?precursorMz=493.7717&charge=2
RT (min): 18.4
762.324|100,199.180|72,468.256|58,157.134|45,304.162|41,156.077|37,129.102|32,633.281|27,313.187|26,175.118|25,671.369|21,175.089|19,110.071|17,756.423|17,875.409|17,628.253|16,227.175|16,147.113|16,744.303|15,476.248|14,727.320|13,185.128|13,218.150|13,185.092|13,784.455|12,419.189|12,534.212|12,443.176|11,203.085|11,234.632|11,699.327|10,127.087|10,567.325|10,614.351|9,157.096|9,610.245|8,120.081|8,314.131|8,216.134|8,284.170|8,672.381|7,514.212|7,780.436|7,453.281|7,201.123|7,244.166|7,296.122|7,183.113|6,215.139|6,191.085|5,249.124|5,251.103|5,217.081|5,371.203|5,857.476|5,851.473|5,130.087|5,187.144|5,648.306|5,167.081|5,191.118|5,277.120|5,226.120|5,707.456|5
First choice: AMLGPATTPK [90%]
Elemental formula: C43H75N11O13S; Calculated mass: 985.5267 Da; Bonds covered: 5 of 9; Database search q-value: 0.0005; Species: Bos taurus; Neutral mass: 985.529 Da; Order not fixed by the main ion series: A1-M2, P5-T8
Ion assignments:
y1-H2O+ 129.102
y1-NH3+ 130.087
y1+ 147.113
a2+ 175.089
b2+ 203.085
y2+ 244.166
y6+ 614.351
y7+ 671.369
y8+ 784.455

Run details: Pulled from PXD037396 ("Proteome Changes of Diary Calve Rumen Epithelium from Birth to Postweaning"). The sample was taken from Bos taurus. Proteolysis was carried out with trypsin. Run on Q Exactive HF, fragmented with HCD.